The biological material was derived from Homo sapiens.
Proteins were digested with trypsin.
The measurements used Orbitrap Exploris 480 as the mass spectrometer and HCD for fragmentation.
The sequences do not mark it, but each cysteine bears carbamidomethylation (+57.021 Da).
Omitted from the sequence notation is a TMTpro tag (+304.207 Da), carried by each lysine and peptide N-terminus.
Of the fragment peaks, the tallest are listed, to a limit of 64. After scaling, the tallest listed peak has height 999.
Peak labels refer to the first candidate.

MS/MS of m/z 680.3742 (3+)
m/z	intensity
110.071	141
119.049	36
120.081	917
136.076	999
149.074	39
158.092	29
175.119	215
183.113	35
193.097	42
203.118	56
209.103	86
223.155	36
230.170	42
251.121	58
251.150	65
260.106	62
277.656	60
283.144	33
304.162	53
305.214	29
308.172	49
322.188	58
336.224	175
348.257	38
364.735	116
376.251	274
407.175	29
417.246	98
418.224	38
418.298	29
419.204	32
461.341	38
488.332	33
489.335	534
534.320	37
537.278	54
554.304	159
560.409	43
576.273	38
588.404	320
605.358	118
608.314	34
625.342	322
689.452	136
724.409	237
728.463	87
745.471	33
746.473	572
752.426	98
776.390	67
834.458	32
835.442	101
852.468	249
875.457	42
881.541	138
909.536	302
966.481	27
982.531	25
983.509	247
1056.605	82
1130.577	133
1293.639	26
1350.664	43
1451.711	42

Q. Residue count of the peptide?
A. 15 residues long.

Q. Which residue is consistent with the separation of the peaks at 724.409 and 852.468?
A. The step is 128.059; glutamine (Q) has residue mass 128.059 and matches it.

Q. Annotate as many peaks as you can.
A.
* 175.119 = y1 +R
* 304.162 = y2 +E
* 417.246 = y3 +L
* 554.304 = y4 +H
* 277.656 = y4++
* 625.342 = y5 +A
* 724.409 = y6 +V
* 852.468 = y7 +Q
* 983.509 = y8 +M
* 1130.577 = y9 +F
* 1293.639 = y10 +Y
* 1350.664 = y11 +G
* 1451.711 = y12 +T
* 376.251 = b1 +A
* 489.335 = b2 +L
* 588.404 = b3 +V
* 689.452 = b4 +T
* 746.473 = b5 +G
* 909.536 = b6 +Y
* 1056.605 = b7 +F
* 158.092 = y1-NH3
* 537.278 = y4-NH3
* 608.314 = y5-NH3
* 834.458 = y7-H2O
* 835.442 = y7-NH3
* 418.224 = y7-NH3++
* 966.481 = y8-NH3
* 728.463 = b5-H2O
* 348.257 = a1
* 461.341 = a2
* 560.409 = a3
* 881.541 = a6
* 209.103 = int(AH)
* 223.155 = int(HL-CO)
* 251.150 = int(HL)
* 260.106 = int(MQ)
* 308.172 = int(VAH)
* 322.188 = int(AHL)
* 407.175 = int(FMQ)
* 110.071 = imm. H
* 120.081 = imm. F
* 136.076 = imm. Y
* 305.214 = intact tag

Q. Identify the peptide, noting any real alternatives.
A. ALVTGYFMQVAHLER
Confidence: 99%
Probable second peptide in the scan: AASAFFTYVSLSQEGR, 3+, precursor 680.02. Ions: b3 534.320, y5 576.273, b4 605.358, b5 752.426, y7 776.390, y8 875.457